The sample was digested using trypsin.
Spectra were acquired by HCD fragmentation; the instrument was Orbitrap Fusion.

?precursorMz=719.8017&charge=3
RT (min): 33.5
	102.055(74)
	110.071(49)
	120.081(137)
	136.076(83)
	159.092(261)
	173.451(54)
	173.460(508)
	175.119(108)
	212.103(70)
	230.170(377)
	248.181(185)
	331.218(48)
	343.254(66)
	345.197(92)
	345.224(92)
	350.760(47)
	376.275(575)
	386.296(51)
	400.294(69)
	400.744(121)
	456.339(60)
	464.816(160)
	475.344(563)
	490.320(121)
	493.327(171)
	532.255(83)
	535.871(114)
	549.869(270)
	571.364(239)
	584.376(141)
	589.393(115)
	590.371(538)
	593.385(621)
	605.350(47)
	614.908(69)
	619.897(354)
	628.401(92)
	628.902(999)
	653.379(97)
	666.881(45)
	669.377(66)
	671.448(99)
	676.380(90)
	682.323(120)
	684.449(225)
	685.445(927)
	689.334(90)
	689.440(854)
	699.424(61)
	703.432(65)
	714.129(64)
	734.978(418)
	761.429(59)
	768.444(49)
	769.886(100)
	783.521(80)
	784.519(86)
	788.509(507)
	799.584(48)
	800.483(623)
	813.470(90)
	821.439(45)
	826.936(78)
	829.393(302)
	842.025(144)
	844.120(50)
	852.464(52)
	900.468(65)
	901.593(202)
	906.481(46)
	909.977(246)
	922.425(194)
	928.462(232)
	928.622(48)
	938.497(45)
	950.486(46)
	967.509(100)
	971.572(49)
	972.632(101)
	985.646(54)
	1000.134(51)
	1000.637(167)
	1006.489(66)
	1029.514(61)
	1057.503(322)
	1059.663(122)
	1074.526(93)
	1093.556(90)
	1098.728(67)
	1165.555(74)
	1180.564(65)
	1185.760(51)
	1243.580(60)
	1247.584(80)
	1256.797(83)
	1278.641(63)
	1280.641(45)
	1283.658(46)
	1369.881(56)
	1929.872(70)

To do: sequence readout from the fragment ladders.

The 3+ precursor at m/z 719.8017 corresponds to a neutral mass of 2156.383 Da.

Series: y; read from: C-terminus; start: water plus a proton (19.018):
y1 376.275: +357.257 = K(+229.16)
y2 475.344: +99.069 = V
y3 590.371: +115.027 = D
y4 689.440: +99.069 = V
y5 788.509: +99.069 = V
y6 901.593: +113.084 = L/I
y7 972.632: +71.039 = A
y8 1059.663: +87.031 = S
What remains between the final y ion and the whole peptide (MH+)? 1097.73 = a stretch of undetermined residues

We read the b series from the N-terminus, starting from a proton (1.007):
b ion 799.584: +798.577 = a stretch of undetermined residues
b ion 928.622: +129.038 = E
b ion 985.646: +57.024 = G
b ion 1098.728: +113.082 = L/I
b ion 1185.760: +87.032 = S
b ion 1256.797: +71.037 = A
b ion 1369.881: +113.084 = L/I

What the steps support is [798.577]EGLSALVVDVK[TMT6plex]; they leave the rest open. L stands for leucine or isoleucine, which have the same mass.

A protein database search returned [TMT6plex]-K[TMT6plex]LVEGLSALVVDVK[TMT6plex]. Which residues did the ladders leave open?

798.577 = [TMT6plex]-K[TMT6plex]LV (calculated 798.573)
Total: 2156.375 Da calculated, 2156.383 Da from the precursor.

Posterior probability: 0.99
Ions assigned: y1 376.275, y2 475.344, y3 590.371, y4 689.440, y4^2+ 345.224, y5 788.509, y6 901.593, y7 972.632, y8 1059.663, b2^2+ 350.760, b3 799.584, b3^2+ 400.294, b4 928.622, b4^2+ 464.816, b5 985.646, b5^2+ 493.327, b6 1098.728, b6^2+ 549.869, b7 1185.760, b7^2+ 593.385, b8 1256.797, b8^2+ 628.902, b9 1369.881, b9^2+ 685.445, b10^2+ 734.978, b11^2+ 784.519, b12^2+ 842.025, b7-H2O^2+ 584.376, b8-H2O^2+ 619.897, precursor-NH3^3+ 714.129, imm(E) 102.055, cleaved tag 230.170